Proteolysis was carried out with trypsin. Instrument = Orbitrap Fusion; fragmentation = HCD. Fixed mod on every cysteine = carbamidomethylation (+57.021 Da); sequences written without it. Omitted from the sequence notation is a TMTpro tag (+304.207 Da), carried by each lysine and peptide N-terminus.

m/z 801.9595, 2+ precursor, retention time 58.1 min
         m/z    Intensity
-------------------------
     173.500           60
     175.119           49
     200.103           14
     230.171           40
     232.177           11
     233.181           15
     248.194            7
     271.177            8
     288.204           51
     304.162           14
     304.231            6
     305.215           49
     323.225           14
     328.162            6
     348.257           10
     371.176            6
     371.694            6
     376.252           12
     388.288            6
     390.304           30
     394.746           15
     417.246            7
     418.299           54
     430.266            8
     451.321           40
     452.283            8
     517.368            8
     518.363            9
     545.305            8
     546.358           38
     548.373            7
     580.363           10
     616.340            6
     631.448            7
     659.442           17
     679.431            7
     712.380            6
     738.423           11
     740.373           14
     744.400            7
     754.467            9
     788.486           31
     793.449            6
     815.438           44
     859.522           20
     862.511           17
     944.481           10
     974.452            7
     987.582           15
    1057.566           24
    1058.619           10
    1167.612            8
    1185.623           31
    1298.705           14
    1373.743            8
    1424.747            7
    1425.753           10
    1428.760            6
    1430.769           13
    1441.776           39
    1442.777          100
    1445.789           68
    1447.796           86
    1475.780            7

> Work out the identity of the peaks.
m/z 175.119: y(1)
m/z 271.177: y(2)-NH3
m/z 288.204: y(2)
m/z 305.215: intact tag
m/z 328.162: int(QAQ)
m/z 390.304: a(1)
m/z 417.246: y(3)
m/z 418.299: b(1)
m/z 518.363: a(2)
m/z 545.305: y(4)
m/z 546.358: b(2)
m/z 616.340: y(5)
m/z 631.448: a(3)
m/z 659.442: b(3)
m/z 744.400: y(6)
m/z 788.486: b(4)
m/z 793.449: p-NH3^2
m/z 815.438: y(7)
m/z 859.522: b(5)
m/z 944.481: y(8)
m/z 987.582: b(6)
m/z 1057.566: y(9)
m/z 1058.619: b(7)
m/z 1167.612: y(10)-H2O
m/z 1185.623: y(10)
m/z 1298.705: b(9)-NH3

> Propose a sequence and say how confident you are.
LQLEAQAQELR
Chance of being right: 99%
Also possible: none